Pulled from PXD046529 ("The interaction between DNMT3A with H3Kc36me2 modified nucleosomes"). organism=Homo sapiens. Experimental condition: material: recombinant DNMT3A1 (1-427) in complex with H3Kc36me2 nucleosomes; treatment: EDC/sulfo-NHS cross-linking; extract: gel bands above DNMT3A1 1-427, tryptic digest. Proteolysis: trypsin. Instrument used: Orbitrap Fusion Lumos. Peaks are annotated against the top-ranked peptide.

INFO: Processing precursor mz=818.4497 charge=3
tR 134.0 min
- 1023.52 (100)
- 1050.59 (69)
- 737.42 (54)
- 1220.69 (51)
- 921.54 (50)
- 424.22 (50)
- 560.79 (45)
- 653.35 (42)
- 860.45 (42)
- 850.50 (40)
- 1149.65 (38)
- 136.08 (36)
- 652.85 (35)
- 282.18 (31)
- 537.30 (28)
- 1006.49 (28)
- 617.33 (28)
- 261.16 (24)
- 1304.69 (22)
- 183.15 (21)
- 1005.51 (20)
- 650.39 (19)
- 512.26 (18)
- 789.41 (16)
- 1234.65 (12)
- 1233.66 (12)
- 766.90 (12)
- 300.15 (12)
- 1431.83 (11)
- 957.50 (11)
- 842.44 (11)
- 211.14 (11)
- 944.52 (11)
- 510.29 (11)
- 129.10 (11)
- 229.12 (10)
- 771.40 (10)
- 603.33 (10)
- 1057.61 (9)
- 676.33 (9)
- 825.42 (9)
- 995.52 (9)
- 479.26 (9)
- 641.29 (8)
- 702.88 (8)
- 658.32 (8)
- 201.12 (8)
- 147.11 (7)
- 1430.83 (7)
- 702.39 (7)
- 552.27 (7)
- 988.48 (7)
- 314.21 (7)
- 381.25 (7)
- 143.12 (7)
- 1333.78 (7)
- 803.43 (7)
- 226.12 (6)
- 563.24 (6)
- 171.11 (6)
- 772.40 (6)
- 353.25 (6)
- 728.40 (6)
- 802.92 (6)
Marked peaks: -
Best candidate: unknown
Measured neutral mass: 2452.327 Da